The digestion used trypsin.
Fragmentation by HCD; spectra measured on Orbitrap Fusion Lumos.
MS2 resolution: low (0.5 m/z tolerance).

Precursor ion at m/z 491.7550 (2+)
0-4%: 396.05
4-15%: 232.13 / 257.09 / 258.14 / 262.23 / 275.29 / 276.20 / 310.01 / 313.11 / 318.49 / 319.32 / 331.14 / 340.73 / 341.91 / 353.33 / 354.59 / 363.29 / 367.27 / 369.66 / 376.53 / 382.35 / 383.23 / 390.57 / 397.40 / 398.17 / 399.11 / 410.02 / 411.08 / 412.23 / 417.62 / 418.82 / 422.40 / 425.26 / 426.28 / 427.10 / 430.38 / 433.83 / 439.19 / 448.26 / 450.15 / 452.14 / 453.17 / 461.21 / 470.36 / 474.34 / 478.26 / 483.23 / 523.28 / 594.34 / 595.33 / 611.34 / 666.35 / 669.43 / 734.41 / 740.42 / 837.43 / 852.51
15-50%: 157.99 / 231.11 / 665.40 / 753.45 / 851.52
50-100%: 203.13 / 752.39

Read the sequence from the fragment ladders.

The 2+ precursor ion, m/z 491.7550, has neutral mass 981.495 Da.

y series (read from the C-terminus; start 19.018, water plus a proton):
y2 275.29: +256.27 = a mass that would fit K/Q + K/Q
y3 422.40: +147.11 = F
y5 594.34: +171.94 = a mass that would fit A + T, or D + G
y6 665.40: +71.06 = A
y7 752.39: +86.99 = S
y8 851.52: +99.13 = V
From the final y ion to the whole peptide (MH+): 130.98 = M

Partial sequence: MVSA<gap 171.94>F<gap 256.27>.

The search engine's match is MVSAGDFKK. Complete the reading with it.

171.94 Da is GD, whose residues add up to 172.048.
256.27 Da is KK, whose residues add up to 256.190.
Whole peptide: calculated 981.495 Da, measured 981.495.

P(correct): 0.99
Assigned peaks: a2 = 203.13, b2 = 231.11, y2 = 275.29, b8²⁺ = 418.82, y3 = 422.40, y8²⁺ = 426.28, y5 = 594.34, y5 iso1 = 595.33, y6 = 665.40, y6 iso1 = 666.35, y7-H2O = 734.41, y7 = 752.39, y7 iso1 = 753.45, y8 = 851.52, y8 iso1 = 852.51